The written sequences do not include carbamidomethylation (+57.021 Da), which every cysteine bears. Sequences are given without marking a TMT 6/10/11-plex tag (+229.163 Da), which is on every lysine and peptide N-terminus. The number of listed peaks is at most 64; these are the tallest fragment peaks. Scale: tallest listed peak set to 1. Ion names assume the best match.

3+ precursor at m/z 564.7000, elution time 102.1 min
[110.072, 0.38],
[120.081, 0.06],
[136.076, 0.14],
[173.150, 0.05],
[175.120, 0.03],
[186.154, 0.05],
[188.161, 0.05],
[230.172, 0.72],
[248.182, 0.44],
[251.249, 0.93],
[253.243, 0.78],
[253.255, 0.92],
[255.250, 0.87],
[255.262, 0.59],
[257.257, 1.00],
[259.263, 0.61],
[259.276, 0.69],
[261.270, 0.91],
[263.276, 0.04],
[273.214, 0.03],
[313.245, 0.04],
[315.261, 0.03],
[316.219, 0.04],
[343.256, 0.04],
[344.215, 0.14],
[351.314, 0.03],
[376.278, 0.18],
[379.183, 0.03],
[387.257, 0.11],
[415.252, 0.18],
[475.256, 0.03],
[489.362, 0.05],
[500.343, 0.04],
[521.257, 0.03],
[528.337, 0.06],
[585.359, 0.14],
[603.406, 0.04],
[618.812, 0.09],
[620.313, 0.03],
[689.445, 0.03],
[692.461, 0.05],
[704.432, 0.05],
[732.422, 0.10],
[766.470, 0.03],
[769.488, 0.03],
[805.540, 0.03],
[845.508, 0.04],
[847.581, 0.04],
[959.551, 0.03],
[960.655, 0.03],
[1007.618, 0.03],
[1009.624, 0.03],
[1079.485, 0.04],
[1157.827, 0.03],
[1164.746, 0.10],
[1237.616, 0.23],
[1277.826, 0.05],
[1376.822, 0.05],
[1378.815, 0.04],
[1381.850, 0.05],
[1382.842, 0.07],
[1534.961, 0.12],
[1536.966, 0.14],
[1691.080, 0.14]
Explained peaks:
120.081 imm(F)
230.172 cleaved tag
316.219 a1
344.215 b1
376.278 y1
387.257 a2
415.252 b2
500.343 a3
528.337 b3
585.359 b4
704.432 a5
732.422 b5
845.508 b6
847.581 y3
959.551 b7
960.655 y4
1164.746 y6
1277.826 y7
Candidate peptides: {"NAIGFINKK": "probable"}
Modified residues: only the fixed ones
Chemical formula: C70[13C]12H137N16[15N]3O18
Stretches of unproven order: none

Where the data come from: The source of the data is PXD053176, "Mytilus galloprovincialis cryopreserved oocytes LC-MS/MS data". The specimen is from Mytilus galloprovincialis. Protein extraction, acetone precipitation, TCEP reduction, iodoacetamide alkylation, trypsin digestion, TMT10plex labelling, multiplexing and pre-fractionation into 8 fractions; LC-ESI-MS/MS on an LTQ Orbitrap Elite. Experimental condition: material: oocytes; multiplexed conditions: seawater control, DMSO 1.5 M, ethylene glycol 1.5 M, each cryoprotectant with flash freezing or monitored slow freezing; fraction: 8. Digest: trypsin. Note that the instrument was LTQ Orbitrap Elite.